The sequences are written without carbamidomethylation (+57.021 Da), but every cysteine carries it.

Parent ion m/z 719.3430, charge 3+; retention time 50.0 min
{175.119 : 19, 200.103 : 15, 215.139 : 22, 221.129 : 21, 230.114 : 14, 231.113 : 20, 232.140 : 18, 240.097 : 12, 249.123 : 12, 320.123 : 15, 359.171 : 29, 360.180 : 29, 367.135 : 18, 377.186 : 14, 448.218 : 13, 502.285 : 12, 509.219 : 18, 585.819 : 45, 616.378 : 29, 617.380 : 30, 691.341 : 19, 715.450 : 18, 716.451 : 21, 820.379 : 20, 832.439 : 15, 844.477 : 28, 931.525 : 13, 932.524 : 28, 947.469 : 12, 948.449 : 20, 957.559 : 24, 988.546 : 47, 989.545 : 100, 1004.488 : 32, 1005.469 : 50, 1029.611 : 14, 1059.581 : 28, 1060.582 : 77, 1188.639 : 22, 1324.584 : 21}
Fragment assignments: b8 (1005.469), y9 (1004.488), y6^2 (360.180), b11 (1324.584), b6 (820.379), b7 (948.449), b5 (691.341), y4 (509.219), y7 (832.439), internal-FGD (320.123), y8 (947.469)
Ranked matches:
1) IREYEEQGFGDLPICMAK: high
PTMs: only the fixed ones
Molecular formula: C94H146N24O30S2
Theoretical neutral mass: 2155.0078 Da
Cleavages seen: 9 of 17
Protein: C-1-tetrahydrofolate synthase, cytoplasmic (PSYICH_LOCUS15104, A0A9P0GLG2)
Measured neutral mass: 2155.007 Da

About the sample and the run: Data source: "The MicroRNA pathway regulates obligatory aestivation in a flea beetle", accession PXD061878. The sample was sourced from Psylliodes chrysocephalus. The sample: material: whole body, adult females (pool of 4). Digested with trypsin. The fragmentation method was HCD, and the measurements were made on Q Exactive.